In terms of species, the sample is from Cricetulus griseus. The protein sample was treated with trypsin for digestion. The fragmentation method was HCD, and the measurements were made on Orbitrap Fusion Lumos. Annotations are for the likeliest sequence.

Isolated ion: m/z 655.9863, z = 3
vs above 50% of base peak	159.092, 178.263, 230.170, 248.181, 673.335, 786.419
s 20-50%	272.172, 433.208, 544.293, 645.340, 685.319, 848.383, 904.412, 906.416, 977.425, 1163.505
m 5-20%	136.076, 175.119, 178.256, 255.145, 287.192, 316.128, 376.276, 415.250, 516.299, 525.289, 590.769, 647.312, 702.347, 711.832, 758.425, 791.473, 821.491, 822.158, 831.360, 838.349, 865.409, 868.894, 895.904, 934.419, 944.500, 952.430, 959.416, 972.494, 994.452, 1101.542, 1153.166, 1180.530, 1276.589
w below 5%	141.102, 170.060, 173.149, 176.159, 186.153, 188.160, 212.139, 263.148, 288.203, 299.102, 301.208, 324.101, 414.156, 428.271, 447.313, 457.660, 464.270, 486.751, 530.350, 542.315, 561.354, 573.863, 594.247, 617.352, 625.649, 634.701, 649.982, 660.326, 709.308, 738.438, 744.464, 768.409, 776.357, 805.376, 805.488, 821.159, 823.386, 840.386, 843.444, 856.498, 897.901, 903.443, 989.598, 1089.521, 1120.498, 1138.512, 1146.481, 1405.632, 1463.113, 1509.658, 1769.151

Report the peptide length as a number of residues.
Residue count: 13.

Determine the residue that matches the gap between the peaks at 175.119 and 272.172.
A gap of 97.053 fits proline (P), residue mass 97.053.

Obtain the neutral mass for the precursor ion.
A neutral mass of 1964.937 Da follows from (m/z − 1.00728) × 3.

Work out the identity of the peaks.
y1 +R 175.12 | y2 +P 272.17 | y3 +R 428.27 | y4 +N 542.32 | y5 +C[+57.0215] 702.35 | y6 +Y 865.41 | y6++ 433.21 | y7 +E 994.45 | y8 +W 1180.53 | y8++ 590.77 | y9++ +L 647.31 | y10++ +E 711.83 | y11++ +E 776.36 | y12++ +Q 840.39 | b1 +[+229.1629]-G 287.19 | b2 +Q 415.25 | b3 +E 544.29 | b4 +E 673.34 | b5 +L 786.42 | b6 +W 972.49 | b7 +E 1101.54 | y2-NH3 255.15 | y4-NH3 525.29 | y4-NH3++ 263.15 | y5-NH3 685.32 | y6-NH3 848.38 | y7-NH3 977.43 | y8-NH3 1163.51 | y9-NH3 1276.59 | y10-NH3 1405.63 | b5-H2O 768.41 | a3 516.30 | a4 645.34 | a5 758.43 | a6 944.50 | parent-H2O+++ 649.98 | int(WE) 316.13 | int(YC[+57.0215]) 324.10 | int(YC[+57.0215]NR) 594.25 | imm(Y) 136.08 | imm(W) 159.09 | whole tag 230.17

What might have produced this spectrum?
[+229.1629]-GQEELWEYC[+57.0215]NRPR
Confidence: 99%
Also possible: none

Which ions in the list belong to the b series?
b1, b2, b3, b4, b5, b6 and b7.

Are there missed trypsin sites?
None.

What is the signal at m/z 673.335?
m/z 673.335 corresponds to b4, i.e. the first 4 residues (GQEE), charge 1+.

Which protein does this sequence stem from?
NADPH-dependent diflavin oxidoreductase 1 (Ndor1, G3IG41), residues 338 to 350.